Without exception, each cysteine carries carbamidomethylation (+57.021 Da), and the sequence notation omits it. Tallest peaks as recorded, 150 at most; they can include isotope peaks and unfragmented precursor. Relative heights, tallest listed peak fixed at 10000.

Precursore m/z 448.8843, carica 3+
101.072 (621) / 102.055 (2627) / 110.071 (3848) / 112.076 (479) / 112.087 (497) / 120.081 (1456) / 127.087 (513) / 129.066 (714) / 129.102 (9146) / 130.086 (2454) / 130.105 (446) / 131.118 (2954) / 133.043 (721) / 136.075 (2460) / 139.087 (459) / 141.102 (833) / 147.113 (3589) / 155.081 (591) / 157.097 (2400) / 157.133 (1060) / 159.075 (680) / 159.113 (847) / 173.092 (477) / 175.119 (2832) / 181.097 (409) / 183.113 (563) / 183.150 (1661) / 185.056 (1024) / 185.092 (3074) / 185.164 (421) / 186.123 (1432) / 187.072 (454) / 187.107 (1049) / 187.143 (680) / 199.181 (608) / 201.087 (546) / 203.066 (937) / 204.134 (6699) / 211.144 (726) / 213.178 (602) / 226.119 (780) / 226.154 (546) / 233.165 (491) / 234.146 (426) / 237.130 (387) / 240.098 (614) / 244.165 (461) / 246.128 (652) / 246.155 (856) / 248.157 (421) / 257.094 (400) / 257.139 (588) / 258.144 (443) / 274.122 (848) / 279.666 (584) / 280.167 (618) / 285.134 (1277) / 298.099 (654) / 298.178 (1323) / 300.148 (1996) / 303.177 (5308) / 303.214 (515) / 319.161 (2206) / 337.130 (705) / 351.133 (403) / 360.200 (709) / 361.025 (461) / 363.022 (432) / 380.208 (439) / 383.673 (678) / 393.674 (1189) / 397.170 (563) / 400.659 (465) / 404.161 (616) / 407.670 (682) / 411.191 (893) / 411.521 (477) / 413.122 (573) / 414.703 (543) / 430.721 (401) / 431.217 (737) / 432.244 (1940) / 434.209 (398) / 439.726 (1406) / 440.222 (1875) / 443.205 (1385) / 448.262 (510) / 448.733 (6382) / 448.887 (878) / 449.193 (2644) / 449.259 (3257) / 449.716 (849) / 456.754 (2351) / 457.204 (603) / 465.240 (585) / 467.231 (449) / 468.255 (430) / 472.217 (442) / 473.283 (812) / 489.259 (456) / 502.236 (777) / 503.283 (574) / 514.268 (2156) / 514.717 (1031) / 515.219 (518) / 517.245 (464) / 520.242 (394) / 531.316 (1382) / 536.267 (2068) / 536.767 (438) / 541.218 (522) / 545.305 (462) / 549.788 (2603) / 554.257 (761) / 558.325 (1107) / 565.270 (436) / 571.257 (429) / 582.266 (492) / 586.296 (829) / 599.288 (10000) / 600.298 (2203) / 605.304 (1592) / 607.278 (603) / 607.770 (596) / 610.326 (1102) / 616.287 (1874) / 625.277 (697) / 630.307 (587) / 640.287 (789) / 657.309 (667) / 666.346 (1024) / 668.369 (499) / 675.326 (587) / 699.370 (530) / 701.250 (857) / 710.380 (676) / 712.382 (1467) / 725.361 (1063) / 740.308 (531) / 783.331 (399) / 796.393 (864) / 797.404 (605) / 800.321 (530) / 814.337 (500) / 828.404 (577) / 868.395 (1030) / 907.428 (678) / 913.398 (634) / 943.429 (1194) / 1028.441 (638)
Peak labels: y1 +K (147.11), y2 +G (204.13), y3 +D (319.16), y4 +I (432.24), y5 +V (531.32), y6 +H (668.37), y7 +C (828.40), y7++ (414.70), y8 +D (943.43), y8++ (472.22), y9++ +K (536.27), y10++ +C (616.29), y10+++ (411.19), b2 +LC (274.12), b4 +KD (517.25), b6 +CH (814.34), b6++ (407.67), b7 +V (913.40), b7++ (457.20), b9++ +ID (571.26), y1-H2O (129.10), y1-NH3 (130.09), y2-H2O (186.12), y2-NH3 (187.11), y10-H2O++ (607.28), y10-NH3++ (607.77), a2 (246.13), precursor-NH3+++ (443.21), precursor+++ (448.89), int(CKD) (404.16), int(DCH) (413.12), int(KDCH) (541.22), immonium H (110.07), immonium C(cam) (133.04), y1-H2O iso1 (130.11), y9++ iso1 (536.77)
Rank 1: LCKDCHVIDGK
Match confidence: very high, 99%
Chemical formula: C55H93N17O18S2 | Calculated monoisotopic mass: 1343.6326 Da | Share of listed intensity explained: 30% | Species: Mus musculus | Measured neutral mass: 1343.631 Da | Order not fixed by the main ion series: none

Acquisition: Origin (species): Mus musculus. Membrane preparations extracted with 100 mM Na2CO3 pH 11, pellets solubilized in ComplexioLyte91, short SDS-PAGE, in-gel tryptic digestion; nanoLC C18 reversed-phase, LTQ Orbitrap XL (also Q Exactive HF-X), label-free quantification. Recorded for this sample: genotype: wild type; material: forebrain; extract: integral membrane fraction (carbonate-extracted); time: adult. Digest: trypsin.